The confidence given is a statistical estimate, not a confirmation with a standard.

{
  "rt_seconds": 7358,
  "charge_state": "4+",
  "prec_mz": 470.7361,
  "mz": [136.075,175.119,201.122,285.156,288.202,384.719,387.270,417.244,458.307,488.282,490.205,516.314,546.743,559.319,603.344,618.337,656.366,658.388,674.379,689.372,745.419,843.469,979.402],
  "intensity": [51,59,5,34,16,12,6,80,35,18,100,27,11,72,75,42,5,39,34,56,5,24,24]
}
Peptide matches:
- AHSGHMATADLVAC[Carbamidomethyl]AIVR, 90%
Modifications: carbamidomethylation on C14 | Molecular formula: C78H130N26O24S2 | Matched intensity: 40% | Protein: 2,5-dioxovalerate dehydrogenase (PP_3602, Q88GW5) | Location: 186-203 | Protein's organism: Pseudomonas putida | Order not shown by the fragments: A1-D10, I16-V17
Matched peaks: 175.119 = y(1); 387.270 = y(3); 458.307 = y(4); 618.337 = y(5); 689.372 = y(6); 979.402 = b(10); 490.205 = b(10)++; 546.743 = b(11)++
Further peaks fit a co-eluting peptide: LSNEGYAASVLER, charge 3, m/z 470.24; its peaks: 201.122 = b(2); 417.244 = y(3); 516.314 = y(4); 603.344 = y(5); 674.379 = y(6); 745.419 = y(7)

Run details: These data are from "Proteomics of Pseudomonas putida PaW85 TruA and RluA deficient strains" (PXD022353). Species: Pseudomonas putida KT2440. Recorded for this sample: strain: PaW85 (KT2440 isogenic); material: whole cells; genotype: rluA deletion; medium: M9 glucose + casamino acids; time: mid-log phase. Digestion was done with trypsin. The spectra were recorded on LTQ Orbitrap XL.